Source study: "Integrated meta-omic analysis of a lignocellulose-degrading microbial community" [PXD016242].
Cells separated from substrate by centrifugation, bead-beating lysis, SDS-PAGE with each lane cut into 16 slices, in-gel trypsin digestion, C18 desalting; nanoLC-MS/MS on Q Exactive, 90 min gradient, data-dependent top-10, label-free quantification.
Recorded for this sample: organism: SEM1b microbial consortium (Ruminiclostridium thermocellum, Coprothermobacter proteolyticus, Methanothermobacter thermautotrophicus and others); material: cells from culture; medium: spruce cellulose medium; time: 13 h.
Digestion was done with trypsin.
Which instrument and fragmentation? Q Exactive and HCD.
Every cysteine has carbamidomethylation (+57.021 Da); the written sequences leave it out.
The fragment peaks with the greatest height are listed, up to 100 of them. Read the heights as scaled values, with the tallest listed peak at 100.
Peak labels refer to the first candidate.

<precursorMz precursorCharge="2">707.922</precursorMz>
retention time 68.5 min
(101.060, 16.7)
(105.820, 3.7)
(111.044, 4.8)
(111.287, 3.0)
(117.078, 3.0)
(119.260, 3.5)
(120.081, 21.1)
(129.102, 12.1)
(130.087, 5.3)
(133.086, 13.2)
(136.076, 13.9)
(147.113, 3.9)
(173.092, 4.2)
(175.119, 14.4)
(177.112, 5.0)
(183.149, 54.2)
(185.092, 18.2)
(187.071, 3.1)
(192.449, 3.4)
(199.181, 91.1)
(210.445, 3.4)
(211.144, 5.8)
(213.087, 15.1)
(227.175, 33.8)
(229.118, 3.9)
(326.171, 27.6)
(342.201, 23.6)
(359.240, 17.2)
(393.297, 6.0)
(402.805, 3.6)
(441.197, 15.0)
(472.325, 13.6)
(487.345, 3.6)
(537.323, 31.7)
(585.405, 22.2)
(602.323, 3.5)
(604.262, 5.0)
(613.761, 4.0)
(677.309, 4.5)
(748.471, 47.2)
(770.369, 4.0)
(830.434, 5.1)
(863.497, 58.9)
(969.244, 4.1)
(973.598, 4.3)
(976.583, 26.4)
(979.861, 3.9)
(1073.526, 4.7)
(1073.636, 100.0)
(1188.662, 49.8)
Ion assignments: imm(Y) 136.08; y1 175.12; internal-PI-CO 183.15; internal-DP-CO 185.09; a2 199.18; internal-PI 211.14; internal-DP 213.09; b2 227.18; internal-LD 229.12; internal-LDP 326.17; b3 342.20; y3 359.24; internal-DPID 441.20; y4 472.33; y9 2+ 537.32; y5 585.41; internal-PIDYI 602.32; y6 748.47; b7 830.43; y7 863.50; y8 976.58; y9 1073.64; y10 1188.66
ID: ILDPIDYILALR (almost certain)
Formula: C67H111N15O18
Explained intensity: 82%
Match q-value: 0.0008
Neutral mass: 1413.829 Da